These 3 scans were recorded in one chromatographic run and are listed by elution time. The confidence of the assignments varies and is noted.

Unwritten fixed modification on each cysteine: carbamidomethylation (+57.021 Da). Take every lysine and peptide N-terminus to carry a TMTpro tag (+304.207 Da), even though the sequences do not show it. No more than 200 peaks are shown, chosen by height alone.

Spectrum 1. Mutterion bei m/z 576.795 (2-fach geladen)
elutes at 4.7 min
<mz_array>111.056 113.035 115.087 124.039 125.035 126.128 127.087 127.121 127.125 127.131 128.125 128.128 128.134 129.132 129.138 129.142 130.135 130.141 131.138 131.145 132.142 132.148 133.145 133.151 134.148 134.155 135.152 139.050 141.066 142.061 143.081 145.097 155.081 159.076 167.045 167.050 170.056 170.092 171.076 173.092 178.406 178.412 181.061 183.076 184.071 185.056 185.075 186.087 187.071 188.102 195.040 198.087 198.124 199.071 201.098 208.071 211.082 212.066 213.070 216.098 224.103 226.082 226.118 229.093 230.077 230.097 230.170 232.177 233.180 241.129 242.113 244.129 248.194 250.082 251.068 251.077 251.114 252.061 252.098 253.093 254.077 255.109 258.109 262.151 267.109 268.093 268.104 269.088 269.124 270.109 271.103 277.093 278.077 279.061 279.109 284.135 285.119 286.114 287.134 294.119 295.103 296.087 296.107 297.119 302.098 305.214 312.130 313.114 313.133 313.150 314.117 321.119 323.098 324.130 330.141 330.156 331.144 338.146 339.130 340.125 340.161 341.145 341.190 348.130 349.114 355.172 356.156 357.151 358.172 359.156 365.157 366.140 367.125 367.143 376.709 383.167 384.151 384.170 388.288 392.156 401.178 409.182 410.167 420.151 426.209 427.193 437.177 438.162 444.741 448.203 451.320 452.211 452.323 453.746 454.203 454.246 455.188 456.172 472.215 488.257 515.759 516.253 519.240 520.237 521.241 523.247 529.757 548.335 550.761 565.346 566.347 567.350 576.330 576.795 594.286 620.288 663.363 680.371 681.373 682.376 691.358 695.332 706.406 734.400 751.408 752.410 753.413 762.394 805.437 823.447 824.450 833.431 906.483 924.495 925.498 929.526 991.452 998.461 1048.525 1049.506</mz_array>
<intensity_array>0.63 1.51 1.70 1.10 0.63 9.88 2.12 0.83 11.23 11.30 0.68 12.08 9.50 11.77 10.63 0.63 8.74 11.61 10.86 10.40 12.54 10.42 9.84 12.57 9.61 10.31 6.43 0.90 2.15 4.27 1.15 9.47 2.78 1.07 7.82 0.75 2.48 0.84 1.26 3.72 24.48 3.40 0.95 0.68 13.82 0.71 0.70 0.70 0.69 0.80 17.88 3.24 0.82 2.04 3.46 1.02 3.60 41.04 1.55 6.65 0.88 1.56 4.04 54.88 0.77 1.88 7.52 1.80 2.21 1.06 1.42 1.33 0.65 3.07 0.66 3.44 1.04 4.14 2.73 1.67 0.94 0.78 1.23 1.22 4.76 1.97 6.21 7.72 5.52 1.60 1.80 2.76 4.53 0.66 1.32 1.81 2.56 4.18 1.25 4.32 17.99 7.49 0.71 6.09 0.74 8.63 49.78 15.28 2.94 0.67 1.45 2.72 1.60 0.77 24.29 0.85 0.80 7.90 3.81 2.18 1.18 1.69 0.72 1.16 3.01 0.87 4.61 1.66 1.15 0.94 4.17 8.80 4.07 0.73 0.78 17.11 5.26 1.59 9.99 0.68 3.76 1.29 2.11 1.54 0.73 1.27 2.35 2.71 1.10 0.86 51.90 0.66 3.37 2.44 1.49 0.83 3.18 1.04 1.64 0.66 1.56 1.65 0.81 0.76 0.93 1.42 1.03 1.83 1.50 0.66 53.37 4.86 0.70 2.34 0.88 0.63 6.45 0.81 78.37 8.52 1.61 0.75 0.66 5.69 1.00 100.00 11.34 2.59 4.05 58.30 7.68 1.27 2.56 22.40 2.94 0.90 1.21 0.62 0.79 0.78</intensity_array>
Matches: no peptide assigned

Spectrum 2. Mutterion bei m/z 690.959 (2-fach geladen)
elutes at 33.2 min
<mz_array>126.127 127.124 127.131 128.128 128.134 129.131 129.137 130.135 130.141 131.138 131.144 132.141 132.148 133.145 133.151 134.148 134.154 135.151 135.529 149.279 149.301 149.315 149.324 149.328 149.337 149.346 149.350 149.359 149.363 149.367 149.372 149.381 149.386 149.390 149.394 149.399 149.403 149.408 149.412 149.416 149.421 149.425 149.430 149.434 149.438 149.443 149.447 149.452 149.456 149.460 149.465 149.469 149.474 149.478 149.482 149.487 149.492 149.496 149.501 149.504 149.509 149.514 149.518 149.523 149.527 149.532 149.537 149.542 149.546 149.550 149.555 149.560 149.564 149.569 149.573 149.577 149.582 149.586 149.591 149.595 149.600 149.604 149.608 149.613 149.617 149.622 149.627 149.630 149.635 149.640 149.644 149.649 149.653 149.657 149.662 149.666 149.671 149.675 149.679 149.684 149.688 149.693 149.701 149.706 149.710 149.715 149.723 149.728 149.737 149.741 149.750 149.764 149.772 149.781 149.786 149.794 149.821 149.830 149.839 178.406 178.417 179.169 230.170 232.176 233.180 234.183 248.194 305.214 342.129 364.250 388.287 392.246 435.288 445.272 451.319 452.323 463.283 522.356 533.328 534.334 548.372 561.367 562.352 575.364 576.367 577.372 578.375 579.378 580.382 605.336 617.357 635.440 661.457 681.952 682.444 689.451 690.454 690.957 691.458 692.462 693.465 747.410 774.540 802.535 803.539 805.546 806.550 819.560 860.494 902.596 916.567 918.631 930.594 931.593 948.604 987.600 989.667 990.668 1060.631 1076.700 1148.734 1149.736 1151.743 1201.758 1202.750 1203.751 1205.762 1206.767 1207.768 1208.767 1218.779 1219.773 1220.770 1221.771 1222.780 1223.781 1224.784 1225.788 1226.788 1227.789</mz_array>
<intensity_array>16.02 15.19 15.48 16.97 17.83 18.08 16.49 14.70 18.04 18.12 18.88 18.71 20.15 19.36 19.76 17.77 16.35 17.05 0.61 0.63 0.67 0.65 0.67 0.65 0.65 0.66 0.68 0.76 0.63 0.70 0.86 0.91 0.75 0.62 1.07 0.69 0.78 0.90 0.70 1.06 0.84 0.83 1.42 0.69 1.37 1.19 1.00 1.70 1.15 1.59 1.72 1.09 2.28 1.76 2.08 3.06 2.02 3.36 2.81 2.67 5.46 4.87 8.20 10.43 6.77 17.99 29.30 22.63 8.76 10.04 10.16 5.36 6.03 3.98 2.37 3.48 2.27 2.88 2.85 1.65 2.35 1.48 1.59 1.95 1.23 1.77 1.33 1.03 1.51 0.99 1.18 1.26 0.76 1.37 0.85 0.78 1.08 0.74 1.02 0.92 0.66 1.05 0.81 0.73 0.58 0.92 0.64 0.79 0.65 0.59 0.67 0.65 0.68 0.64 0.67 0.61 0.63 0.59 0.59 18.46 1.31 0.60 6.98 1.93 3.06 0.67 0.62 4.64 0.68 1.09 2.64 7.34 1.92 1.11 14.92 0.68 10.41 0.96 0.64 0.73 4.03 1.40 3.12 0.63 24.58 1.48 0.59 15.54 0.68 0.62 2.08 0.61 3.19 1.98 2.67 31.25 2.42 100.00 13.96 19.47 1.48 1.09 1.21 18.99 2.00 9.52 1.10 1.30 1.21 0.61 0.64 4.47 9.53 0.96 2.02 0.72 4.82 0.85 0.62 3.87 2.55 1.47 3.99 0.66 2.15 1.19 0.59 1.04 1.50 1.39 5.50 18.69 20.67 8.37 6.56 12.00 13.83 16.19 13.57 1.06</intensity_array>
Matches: {"SALIIQK": "65%"}
Ion assignments: 126.13 is reporter, 127.12 is reporter, 127.13 is reporter, 128.13 is reporter, 128.13 is reporter, 129.13 is reporter, 129.14 is reporter, 130.14 is reporter, 130.14 is reporter, 131.14 is reporter, 131.14 is reporter, 132.14 is reporter, 132.15 is reporter, 133.15 is reporter, 133.15 is reporter, 134.15 is reporter, 134.15 is reporter, 135.15 is reporter, 305.21 is tag ion, 364.25 is a1, 392.25 is b1, 435.29 is a2, 445.27 is b2-H2O, 451.32 is y1, 452.32 is y1 iso1, 463.28 is b2, 548.37 is a3, 561.37 is y2-H2O, 562.35 is y2-NH3, 576.37 is b3, 577.37 is b3 iso1, 578.38 is b3 iso2, 579.38 is y2, 580.38 is y2 iso1, 681.95 is prec-H2O++, 682.44 is prec-NH3++, 690.96 is prec++, 691.46 is prec++ iso1, 774.54 is a5, 802.54 is b5, 803.54 is b5 iso1, 805.55 is y4, 806.55 is y4 iso1, 902.60 is a6, 918.63 is y5, 930.59 is b6, 931.59 is b6 iso1, 989.67 is y6, 990.67 is y6 iso1

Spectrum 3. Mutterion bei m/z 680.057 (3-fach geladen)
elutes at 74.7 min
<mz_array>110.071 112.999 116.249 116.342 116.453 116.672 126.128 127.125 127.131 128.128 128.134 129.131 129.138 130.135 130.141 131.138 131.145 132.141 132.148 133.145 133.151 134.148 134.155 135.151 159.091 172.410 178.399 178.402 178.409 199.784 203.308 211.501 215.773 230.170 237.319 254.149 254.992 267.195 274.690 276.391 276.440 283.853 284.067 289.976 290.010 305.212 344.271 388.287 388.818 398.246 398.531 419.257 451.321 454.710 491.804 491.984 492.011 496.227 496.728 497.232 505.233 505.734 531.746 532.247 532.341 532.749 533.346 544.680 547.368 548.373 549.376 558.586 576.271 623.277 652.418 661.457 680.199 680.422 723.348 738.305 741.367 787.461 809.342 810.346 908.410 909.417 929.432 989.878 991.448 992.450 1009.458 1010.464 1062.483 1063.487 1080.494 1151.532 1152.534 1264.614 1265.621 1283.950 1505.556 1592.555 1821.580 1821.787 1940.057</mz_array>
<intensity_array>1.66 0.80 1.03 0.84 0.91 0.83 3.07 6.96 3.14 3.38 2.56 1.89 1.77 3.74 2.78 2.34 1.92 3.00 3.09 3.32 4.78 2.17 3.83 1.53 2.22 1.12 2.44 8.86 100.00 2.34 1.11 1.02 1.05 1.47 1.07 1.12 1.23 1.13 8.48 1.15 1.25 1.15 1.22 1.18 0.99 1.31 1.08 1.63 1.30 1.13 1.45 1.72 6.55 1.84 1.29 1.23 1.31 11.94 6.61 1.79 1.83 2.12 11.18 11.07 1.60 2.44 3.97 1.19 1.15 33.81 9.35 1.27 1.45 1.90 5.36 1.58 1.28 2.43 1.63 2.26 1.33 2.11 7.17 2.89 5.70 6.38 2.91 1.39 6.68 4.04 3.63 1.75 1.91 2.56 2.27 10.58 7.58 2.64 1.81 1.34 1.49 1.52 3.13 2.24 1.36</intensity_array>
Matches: none found

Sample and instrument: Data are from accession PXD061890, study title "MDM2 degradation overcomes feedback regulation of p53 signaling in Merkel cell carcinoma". This one is from Homo sapiens. Protein cleavage by trypsin. Fragment spectra were generated by HCD and measured on Orbitrap Fusion Lumos.